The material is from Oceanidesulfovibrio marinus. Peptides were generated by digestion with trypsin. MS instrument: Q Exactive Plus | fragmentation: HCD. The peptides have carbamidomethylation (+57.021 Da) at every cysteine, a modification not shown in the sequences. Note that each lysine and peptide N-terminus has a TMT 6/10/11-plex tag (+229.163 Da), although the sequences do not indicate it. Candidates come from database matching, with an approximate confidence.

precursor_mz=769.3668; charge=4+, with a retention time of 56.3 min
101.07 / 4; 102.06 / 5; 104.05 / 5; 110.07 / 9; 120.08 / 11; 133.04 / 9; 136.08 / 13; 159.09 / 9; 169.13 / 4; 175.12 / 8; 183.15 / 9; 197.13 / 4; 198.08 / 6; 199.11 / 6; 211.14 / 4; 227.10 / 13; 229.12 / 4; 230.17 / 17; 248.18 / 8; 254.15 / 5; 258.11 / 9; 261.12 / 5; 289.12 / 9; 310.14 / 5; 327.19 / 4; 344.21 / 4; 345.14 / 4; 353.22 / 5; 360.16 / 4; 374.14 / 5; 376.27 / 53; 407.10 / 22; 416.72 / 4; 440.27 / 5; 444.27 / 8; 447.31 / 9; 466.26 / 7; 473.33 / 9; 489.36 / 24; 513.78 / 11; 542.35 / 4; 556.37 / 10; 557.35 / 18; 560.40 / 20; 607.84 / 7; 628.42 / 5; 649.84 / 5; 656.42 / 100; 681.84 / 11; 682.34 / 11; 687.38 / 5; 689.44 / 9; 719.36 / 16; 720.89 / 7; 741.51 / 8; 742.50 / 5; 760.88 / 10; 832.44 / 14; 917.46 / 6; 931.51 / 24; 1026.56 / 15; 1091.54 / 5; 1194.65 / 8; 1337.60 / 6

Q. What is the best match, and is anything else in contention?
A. NPYDLVCMDIMMPEM(ox)DGQEALK, highly likely / NPYDLVCMDIM(ox)MPEMDGQEALK, less likely / NPYDLVCMDIMM(ox)PEMDGQEALK, less likely

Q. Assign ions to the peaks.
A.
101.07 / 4 immonium Q; 102.06 / 5 immonium E; 104.05 / 5 immonium M; 110.07 / 9 ?; 120.08 / 11 ?; 133.04 / 9 immonium C(cam); 136.08 / 13 immonium Y; 159.09 / 9 ?; 169.13 / 4 ?; 175.12 / 8 ?; 183.15 / 9 ?; 197.13 / 4 ?; 198.08 / 6 ?; 199.11 / 6 ?; 211.14 / 4 ?; 227.10 / 13 ?; 229.12 / 4 ?; 230.17 / 17 cleaved tag; 248.18 / 8 ?; 254.15 / 5 ?; 258.11 / 9 ?; 261.12 / 5 ?; 289.12 / 9 ?; 310.14 / 5 ?; 327.19 / 4 ?; 344.21 / 4 b1; 345.14 / 4 ?; 353.22 / 5 ?; 360.16 / 4 internal-MDI; 374.14 / 5 internal-PEM(ox); 376.27 / 53 y1; 407.10 / 22 internal-CMD; 416.72 / 4 ?; 440.27 / 5 ?; 444.27 / 8 ?; 447.31 / 9 ?; 466.26 / 7 ?; 473.33 / 9 ?; 489.36 / 24 y2; 513.78 / 11 ?; 542.35 / 4 ?; 556.37 / 10 ?; 557.35 / 18 ?; 560.40 / 20 y3; 607.84 / 7 ?; 628.42 / 5 ?; 649.84 / 5 y10-CH4SO++; 656.42 / 100 ?; 681.84 / 11 y10++; 682.34 / 11 y10++ M+1; 687.38 / 5 ?; 689.44 / 9 y4; 719.36 / 16 b4; 720.89 / 7 ?; 741.51 / 8 ?; 742.50 / 5 ?; 760.88 / 10 ?; 832.44 / 14 b5; 917.46 / 6 ?; 931.51 / 24 b6; 1026.56 / 15 ?; 1091.54 / 5 b7; 1194.65 / 8 ?; 1337.60 / 6 b9

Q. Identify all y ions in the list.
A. y1, y2, y3, y4 and y10.